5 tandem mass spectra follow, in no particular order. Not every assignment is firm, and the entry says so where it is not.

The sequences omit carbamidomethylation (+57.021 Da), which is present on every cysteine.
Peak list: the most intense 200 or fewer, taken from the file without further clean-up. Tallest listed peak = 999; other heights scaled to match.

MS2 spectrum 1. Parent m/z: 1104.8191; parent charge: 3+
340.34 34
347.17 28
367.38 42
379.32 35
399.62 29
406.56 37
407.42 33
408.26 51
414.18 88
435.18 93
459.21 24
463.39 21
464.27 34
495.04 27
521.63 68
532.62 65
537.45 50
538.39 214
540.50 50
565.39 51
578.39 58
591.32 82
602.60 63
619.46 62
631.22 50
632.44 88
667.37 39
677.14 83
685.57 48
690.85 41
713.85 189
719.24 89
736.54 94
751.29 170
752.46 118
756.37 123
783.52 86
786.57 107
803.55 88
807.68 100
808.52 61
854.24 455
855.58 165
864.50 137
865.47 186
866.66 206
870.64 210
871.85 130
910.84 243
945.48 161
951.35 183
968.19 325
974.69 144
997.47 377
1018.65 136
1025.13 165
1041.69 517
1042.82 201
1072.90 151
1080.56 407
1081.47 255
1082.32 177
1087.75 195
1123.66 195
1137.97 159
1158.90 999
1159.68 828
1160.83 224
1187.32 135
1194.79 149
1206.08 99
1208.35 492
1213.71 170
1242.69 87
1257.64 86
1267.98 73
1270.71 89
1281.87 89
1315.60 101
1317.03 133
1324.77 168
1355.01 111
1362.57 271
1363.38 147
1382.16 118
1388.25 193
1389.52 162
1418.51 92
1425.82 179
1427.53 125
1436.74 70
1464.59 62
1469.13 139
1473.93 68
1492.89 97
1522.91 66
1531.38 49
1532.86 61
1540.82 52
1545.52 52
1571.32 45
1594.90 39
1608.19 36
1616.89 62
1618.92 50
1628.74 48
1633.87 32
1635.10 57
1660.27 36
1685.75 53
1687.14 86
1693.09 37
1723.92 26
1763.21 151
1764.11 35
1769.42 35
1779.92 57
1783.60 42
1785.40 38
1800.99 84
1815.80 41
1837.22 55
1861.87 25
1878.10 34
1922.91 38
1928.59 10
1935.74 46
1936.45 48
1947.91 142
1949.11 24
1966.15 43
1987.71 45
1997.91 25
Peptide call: (pyro)-QMGYQCFVSFFDLRDPSQIDNNEPYMK
Confidence: high, 99%
Alternative assignments: n/a
Annotation: 538.39 y4 | 667.37 y5 | 1123.66 y9 | 854.24 y14++ | 910.84 y15++ | 968.19 y16++ | 1041.69 y17++ | 1158.90 y19++ | 1208.35 y20++ | 1281.87 y21++ | 1425.82 y23++ | 463.39 b4 | 591.32 b5 | 751.29 b6 | 997.47 b8 | 1388.25 b23++ | 1436.74 b24++ | 1213.71 b10-H2O | 1257.64 b21-H2O++

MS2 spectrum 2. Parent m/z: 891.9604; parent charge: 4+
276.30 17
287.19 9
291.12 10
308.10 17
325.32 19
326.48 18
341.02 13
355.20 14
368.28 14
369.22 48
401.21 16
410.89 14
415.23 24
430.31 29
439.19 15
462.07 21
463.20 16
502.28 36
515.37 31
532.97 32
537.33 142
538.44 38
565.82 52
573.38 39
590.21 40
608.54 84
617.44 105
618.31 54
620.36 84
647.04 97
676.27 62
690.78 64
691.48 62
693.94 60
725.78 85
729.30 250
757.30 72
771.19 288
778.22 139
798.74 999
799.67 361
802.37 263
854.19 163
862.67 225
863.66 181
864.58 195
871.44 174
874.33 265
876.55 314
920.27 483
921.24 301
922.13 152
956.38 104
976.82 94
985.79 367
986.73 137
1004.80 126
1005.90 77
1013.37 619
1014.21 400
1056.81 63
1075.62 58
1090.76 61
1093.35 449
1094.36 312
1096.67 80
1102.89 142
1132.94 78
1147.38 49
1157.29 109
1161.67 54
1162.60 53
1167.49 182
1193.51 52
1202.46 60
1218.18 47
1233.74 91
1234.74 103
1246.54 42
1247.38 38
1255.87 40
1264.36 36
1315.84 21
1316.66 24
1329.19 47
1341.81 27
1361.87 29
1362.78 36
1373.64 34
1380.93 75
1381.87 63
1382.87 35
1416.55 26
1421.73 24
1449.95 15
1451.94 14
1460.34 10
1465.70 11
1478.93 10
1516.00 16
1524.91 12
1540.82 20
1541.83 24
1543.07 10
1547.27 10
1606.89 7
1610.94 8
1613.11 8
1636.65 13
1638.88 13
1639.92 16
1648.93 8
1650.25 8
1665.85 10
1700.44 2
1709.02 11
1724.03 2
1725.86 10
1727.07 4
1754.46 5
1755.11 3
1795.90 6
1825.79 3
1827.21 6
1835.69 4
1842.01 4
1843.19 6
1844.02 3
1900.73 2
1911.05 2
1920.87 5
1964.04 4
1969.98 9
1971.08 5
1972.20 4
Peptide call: FLGVREEPFSAFCWDQPLAALGPGVLAVPQHR
Confidence: high, 99%
Alternative assignments: n/a
Annotation: 537.33 y4 | 565.82 y11++ | 798.74 y16++ | 862.67 y17++ | 920.27 y18++ | 1013.37 y19++ | 1093.35 y20++ | 729.30 y20+++ | 778.22 y21+++ | 1202.46 y22++ | 573.38 b5 | 1075.62 b9 | 1233.74 b11 | 617.44 b11++ | 690.78 b12++ | 771.19 b13++ | 985.79 b16++ | 1090.76 b18++ | 1161.67 b20++ | 1218.18 b21++ | 1246.54 b22++ | 802.37 y7-H2O | 1362.78 b12-H2O

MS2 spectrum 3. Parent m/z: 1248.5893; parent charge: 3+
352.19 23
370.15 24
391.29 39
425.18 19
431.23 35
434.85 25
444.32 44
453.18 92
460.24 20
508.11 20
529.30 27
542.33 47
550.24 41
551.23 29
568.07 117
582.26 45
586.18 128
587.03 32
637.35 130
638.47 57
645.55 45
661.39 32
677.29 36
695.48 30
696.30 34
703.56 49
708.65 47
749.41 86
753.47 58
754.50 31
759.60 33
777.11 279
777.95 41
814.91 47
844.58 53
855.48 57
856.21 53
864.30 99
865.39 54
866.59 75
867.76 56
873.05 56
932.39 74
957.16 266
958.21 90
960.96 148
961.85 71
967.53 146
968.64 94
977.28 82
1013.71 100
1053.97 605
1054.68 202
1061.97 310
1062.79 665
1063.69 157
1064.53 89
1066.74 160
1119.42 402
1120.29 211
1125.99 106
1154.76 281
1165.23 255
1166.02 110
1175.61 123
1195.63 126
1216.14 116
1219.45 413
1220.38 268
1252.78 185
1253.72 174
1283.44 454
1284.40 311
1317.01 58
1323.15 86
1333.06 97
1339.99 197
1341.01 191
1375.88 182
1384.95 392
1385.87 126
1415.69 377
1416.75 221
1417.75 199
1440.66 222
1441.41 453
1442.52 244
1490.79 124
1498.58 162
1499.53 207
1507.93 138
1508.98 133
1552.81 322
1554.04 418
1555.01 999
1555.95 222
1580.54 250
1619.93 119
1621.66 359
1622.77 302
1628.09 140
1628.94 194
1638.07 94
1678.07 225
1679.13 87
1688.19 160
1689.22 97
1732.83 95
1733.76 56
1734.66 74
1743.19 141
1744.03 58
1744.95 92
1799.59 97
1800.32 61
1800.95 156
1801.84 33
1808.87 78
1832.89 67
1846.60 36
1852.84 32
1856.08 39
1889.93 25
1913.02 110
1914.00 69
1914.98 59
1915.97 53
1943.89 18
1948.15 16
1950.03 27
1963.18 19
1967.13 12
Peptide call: LCKDGTWTTVLVDDM(ox)LPCDEAGCLLFSQAQRK
Confidence: medium, 75%
Alternative assignments: LCKDGTW(ox)TTVLVDDMLPCDEAGCLLFSQAQRK, very low, 10%
Annotation, taking the likeliest candidate: 864.30 y7 | 1507.93 y13 | 1061.97 b18++ | 1119.42 b19++ | 1219.45 b21++ | 1440.66 b25++ | 1621.66 b28++ | 1799.59 b31++ | 1490.79 y13-NH3 | 1943.89 b17-H2O | 865.39 y7 iso1 | 1508.98 y13 iso1

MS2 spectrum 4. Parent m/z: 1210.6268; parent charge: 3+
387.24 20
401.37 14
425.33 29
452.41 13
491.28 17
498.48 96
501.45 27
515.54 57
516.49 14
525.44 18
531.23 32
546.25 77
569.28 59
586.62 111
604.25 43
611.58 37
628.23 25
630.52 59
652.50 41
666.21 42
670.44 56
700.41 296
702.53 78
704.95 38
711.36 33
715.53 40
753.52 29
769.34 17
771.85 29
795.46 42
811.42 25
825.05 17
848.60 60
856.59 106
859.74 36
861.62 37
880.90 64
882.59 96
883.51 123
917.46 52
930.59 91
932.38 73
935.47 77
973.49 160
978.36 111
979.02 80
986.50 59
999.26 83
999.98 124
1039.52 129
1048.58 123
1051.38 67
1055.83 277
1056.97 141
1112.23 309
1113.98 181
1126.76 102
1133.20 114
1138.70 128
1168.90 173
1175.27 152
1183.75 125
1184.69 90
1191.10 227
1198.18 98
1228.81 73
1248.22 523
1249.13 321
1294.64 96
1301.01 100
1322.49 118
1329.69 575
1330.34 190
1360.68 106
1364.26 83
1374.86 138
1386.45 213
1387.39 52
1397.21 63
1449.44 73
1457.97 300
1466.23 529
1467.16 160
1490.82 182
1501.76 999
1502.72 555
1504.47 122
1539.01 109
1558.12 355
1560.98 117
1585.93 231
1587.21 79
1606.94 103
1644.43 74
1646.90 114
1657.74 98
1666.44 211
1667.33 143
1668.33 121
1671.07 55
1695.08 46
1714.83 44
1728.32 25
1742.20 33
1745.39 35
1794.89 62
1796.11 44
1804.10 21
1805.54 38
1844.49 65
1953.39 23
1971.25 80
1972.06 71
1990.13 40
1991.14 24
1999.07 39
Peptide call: MKIGASLADVDPMQLDTSVRFDSVGGLSSHIAALK
Confidence: fairly high, 90%
Alternative assignments: n/a
Annotation: 515.54 y5 | 652.50 y6 | 1501.76 y15 | 1657.74 y16 | 586.62 y17+++ | 973.49 y19++ | 501.45 b5 | 986.50 b10 | 1329.69 b13 | 1457.97 b14 | 1138.70 b21++ | 1558.12 b30++ | 1039.52 b30+++ | 516.49 y5 iso1 | 1502.72 y15 iso1

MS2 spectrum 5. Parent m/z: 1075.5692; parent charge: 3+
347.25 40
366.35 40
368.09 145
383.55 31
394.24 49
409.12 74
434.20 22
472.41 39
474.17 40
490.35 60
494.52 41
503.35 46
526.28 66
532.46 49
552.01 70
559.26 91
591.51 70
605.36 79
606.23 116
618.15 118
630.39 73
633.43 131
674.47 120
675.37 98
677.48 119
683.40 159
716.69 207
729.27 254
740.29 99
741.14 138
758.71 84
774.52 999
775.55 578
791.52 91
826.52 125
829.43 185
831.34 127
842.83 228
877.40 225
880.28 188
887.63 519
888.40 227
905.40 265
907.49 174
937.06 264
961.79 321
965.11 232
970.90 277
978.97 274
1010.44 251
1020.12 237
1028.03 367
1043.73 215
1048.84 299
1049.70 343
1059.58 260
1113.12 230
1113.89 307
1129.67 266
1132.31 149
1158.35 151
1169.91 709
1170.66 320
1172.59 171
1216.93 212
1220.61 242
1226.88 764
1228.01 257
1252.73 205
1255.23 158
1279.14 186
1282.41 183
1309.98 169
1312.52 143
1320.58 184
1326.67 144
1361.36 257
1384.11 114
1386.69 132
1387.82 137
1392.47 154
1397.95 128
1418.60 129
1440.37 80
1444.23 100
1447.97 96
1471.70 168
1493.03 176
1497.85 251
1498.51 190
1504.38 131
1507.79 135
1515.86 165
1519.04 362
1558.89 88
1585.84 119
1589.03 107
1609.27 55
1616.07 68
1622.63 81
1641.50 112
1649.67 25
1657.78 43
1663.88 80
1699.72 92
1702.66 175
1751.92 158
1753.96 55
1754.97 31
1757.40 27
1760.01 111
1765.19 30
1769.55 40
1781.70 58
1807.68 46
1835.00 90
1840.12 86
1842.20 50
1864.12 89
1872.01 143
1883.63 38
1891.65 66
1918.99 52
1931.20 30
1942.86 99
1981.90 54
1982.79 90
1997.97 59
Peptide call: GSALDPAAQAFLLEQQLWGVELLPSSLQSR
Confidence: fairly high, 90%
Alternative assignments: n/a
Annotation: 503.35 y4 | 677.48 y6 | 774.52 y7 | 887.63 y8 | 1129.67 y10 | 1471.70 y13 | 1172.59 y20++ | 683.40 b8 | 1753.96 b17 | 877.40 b17++ | 970.90 b18++ | 1048.84 b20++ | 1113.12 b21++ | 1169.91 b22++ | 1418.60 b27++ | 961.79 b18-H2O++ | 775.55 y7 iso1 | 1754.97 b17 iso1

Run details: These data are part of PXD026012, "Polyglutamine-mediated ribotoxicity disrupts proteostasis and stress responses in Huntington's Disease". Species listed for the study: Homo sapiens and Mus musculus. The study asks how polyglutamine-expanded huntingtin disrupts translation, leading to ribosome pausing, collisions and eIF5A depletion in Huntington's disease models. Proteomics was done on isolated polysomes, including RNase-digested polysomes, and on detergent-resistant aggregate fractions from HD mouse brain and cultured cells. Polysome or detergent-resistant aggregate proteins precipitated with methanol-chloroform, reduced, alkylated and trypsin digested in urea. Peptides were separated by nanoLC on a C18 EASY-Spray column and analysed by data-dependent MS/MS on a Q Exactive Plus or Orbitrap Elite. Proteins were cut into peptides with trypsin. Fragment m/z values are accurate only to about 0.5.